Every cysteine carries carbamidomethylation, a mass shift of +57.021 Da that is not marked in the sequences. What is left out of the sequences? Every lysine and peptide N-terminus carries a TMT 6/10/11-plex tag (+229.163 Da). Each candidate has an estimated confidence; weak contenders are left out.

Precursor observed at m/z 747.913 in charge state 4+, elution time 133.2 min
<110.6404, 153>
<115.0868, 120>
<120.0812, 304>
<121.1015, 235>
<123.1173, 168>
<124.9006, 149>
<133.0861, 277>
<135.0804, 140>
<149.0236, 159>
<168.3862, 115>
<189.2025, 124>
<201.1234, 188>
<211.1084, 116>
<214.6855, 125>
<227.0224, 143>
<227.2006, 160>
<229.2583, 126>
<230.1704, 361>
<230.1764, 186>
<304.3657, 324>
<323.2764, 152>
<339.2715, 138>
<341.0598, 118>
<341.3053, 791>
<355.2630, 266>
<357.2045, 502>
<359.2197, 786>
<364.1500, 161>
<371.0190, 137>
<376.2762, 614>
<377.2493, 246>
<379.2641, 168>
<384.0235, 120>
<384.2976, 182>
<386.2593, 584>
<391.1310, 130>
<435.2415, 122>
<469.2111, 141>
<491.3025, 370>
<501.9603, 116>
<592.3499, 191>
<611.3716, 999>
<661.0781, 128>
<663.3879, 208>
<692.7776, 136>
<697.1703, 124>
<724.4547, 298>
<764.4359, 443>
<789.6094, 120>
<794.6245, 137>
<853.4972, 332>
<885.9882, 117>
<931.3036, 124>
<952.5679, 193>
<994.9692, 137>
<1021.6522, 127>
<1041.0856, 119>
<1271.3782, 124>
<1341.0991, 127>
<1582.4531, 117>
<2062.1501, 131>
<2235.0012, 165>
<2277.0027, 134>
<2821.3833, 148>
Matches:
  GVPQIEVTFDIDANGILNVTATDK (0.90)
Chemical formula: C127[13C]8H220N30[15N]2O43
Share of listed intensity explained: 35%
Peak labels:
<110.6404, 153> [?]
<115.0868, 120> [?]
<120.0812, 304> [Imm-F]
<121.1015, 235> [?]
<123.1173, 168> [?]
<124.9006, 149> [?]
<133.0861, 277> [?]
<135.0804, 140> [?]
<149.0236, 159> [?]
<168.3862, 115> [?]
<189.2025, 124> [?]
<201.1234, 188> [?]
<211.1084, 116> [?]
<214.6855, 125> [?]
<227.0224, 143> [?]
<227.2006, 160> [?]
<229.2583, 126> [?]
<230.1704, 361> [whole tag]
<230.1764, 186> [?]
<304.3657, 324> [?]
<323.2764, 152> [?]
<339.2715, 138> [?]
<341.0598, 118> [?]
<341.3053, 791> [?]
<355.2630, 266> [?]
<357.2045, 502> [?]
<359.2197, 786> [?]
<364.1500, 161> [TFD internal]
<371.0190, 137> [?]
<376.2762, 614> [y1]
<377.2493, 246> [?]
<379.2641, 168> [?]
<384.0235, 120> [?]
<384.2976, 182> [?]
<386.2593, 584> [b2]
<391.1310, 130> [?]
<435.2415, 122> [?]
<469.2111, 141> [?]
<491.3025, 370> [y2]
<501.9603, 116> [?]
<592.3499, 191> [y3]
<611.3716, 999> [b4]
<661.0781, 128> [?]
<663.3879, 208> [y4]
<692.7776, 136> [?]
<697.1703, 124> [?]
<724.4547, 298> [b5]
<764.4359, 443> [y5]
<789.6094, 120> [?]
<794.6245, 137> [?]
<853.4972, 332> [b6]
<885.9882, 117> [?]
<931.3036, 124> [?]
<952.5679, 193> [b7]
<994.9692, 137> [?]
<1021.6522, 127> [?]
<1041.0856, 119> [?]
<1271.3782, 124> [?]
<1341.0991, 127> [?]
<1582.4531, 117> [?]
<2062.1501, 131> [?]
<2235.0012, 165> [?]
<2277.0027, 134> [?]
<2821.3833, 148> [?]

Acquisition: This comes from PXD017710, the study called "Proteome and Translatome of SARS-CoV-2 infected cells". The sample comes from Homo sapiens. Recorded for this sample: run type: fraction series; material: cells; fraction: 5. Proteins were digested with trypsin. Fragment spectra were generated by HCD and measured on Q Exactive HF.